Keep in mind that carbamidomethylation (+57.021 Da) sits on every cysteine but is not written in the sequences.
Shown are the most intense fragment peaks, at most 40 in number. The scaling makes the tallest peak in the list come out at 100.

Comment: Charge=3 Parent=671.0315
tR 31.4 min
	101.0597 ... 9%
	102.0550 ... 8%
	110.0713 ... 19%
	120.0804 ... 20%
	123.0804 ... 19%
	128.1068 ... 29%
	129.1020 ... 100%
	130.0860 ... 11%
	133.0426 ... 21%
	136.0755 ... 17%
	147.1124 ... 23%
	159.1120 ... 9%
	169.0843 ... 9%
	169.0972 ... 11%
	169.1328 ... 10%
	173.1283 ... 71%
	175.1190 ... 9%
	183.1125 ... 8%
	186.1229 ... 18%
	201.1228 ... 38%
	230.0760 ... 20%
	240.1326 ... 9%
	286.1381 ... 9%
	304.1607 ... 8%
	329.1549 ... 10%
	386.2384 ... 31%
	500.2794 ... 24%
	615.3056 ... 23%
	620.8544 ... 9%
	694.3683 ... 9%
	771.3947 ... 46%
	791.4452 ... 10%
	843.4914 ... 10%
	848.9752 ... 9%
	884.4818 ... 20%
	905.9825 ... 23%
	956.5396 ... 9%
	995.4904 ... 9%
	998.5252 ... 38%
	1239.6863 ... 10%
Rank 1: VTNDGATILKNIGVDNPAAK
Probability correct: 99%
Other candidates: none
PTMs: none
Formula: C86H147N25O30
Calculated monoisotopic mass: 2010.0746 Da
Precursor error: -0.9 ppm
Labelled peaks:
129.1020 → y1-H2O
130.0860 → y1-NH3
147.1124 → y1
169.0972 → int. PA
173.1283 → a2
183.1125 → b2-H2O
201.1228 → b2
230.0760 → int. ND
240.1326 → int. PAA
386.2384 → y4
500.2794 → y5
615.3056 → y6
620.8544 → b12++
771.3947 → y8
791.4452 → y16++
848.9752 → y17++
884.4818 → y9
905.9825 → y18++
998.5252 → y10
1239.6863 → y12

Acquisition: The sample analysed here came from Homo sapiens. Experimental condition: material: ejaculated spermatozoa. Ions fragmented via HCD.